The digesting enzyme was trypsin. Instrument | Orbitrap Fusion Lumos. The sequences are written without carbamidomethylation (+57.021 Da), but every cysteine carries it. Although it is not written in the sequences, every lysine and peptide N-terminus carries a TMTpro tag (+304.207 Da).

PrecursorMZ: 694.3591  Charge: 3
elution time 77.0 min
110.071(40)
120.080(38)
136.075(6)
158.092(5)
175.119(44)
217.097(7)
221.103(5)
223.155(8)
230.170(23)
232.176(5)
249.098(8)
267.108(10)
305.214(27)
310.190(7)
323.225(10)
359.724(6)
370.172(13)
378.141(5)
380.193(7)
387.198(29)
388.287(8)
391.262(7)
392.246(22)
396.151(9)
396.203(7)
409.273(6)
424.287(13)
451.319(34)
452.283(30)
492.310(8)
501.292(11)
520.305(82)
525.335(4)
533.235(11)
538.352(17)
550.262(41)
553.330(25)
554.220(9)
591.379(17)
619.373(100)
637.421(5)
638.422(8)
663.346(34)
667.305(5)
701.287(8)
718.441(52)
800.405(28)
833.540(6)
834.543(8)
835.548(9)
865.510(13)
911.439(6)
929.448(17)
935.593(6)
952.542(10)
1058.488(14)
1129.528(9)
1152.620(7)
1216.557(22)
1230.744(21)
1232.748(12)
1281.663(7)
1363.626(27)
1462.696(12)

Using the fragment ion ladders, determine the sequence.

Precursor: m/z 694.3591; charge: 3+; neutral mass: 2080.055 Da.

y ladder (C-terminus first), start = water + proton (19.018):
y1 175.119: +156.101 = R
y3 387.198: +212.079 = a gap that could be D + P
y4 550.262: +163.064 = Y
y5 663.346: +113.084 = L/I
y6 800.405: +137.059 = H
y7 929.448: +129.043 = E
y8 1058.488: +129.040 = E
y9 1129.528: +71.040 = A
y10 1216.557: +87.029 = S
y11 1363.626: +147.069 = F
y12 1462.696: +99.070 = V
What is left from the last y ion to MH+: 618.37 = a gap, not read here

b series, N-terminal residue first, counted from a proton (1.007):
b1 392.246: +391.239 = S with the terminal +304.21
b2 520.305: +128.059 = Q
b3 619.373: +99.068 = V
b4 718.441: +99.068 = V
b5 865.510: +147.069 = F
b6 952.542: +87.032 = S
b8 1152.620: +200.078 = a gap that could be A + E
b9 1281.663: +129.043 = E

From these steps alone: SQVVFSAEEHLY<gap 212.079>R. Mass does not tell L from I, so L stands for either.

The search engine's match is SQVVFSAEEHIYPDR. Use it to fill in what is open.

The gap of 212.079 is PD, calculated 212.080.
Whole peptide: calculated 2080.055 Da, measured 2080.055.

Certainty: near certain, 99%
Peak assignments: 110.071 imm(H) | 120.080 imm(F) | 136.075 imm(Y) | 158.092 y1-NH3 | 175.119 y1 | 249.098 internal EH-H2O | 267.108 internal EH | 305.214 cleaved tag | 370.172 y3-NH3 | 378.141 internal EEH-H2O | 380.193 internal EHI | 387.198 y3 | 392.246 b1 | 396.151 internal EEH | 492.310 a2 | 520.305 b2 | 533.235 y4-NH3 | 550.262 y4 | 591.379 a3 | 619.373 b3 | 663.346 y5 | 718.441 b4 | 800.405 y6 | 865.510 b5 | 911.439 y7-H2O | 929.448 y7 | 952.542 b6 | 1058.488 y8 | 1129.528 y9 | 1152.620 b8 | 1216.557 y10 | 1281.663 b9 | 1363.626 y11 | 1462.696 y12